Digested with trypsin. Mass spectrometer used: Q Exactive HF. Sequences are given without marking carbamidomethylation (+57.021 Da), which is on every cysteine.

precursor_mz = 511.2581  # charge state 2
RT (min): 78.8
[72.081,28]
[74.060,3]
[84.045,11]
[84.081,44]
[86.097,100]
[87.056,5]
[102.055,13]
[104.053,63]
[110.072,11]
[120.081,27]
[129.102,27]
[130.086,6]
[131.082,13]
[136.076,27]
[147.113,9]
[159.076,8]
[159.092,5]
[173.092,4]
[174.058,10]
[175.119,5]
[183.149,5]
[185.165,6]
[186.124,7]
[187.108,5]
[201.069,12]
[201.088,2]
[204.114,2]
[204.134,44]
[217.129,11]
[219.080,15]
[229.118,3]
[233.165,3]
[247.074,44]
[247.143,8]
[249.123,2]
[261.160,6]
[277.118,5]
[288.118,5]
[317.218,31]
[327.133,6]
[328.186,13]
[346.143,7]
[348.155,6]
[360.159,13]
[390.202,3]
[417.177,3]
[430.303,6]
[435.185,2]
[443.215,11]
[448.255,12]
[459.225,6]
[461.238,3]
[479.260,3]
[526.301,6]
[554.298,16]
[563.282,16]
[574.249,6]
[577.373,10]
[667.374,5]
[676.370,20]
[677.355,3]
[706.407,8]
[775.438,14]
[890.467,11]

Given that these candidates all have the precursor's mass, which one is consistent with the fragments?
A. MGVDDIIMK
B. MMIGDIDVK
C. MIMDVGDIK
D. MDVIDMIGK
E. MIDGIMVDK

D
Matching the b and y ions to the spectrum gives 2 for A, 2 for B, 2 for C, 12 for D and 4 for E.

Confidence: very high, 99%
Annotated peaks: immonium V = 72.081 | immonium K-NH3 = 84.081 | immonium L/I = 86.097 | immonium M = 104.053 | y1-H2O = 129.102 | y1-NH3 = 130.086 | y1 = 147.113 | y2-H2O = 186.124 | y2-NH3 = 187.108 | y2 = 204.134 | a2 = 219.080 | internal ID = 229.118 | b2 = 247.074 | y3 = 317.218 | internal DVI = 328.186 | b3 = 346.143 | internal IDM = 360.159 | internal DMIG = 417.177 | internal DVID = 443.215 | y4 = 448.255 | b4 = 459.225 | y5 = 563.282 | b5 = 574.249 | y6 = 676.370 | y7 = 775.438 | y8 = 890.467
Further peaks fit a co-eluting peptide: KVYYISAEFLIGK (3+), giving y4 = 430.303 | b4 = 554.298 | y5 = 577.373 | y6 = 706.407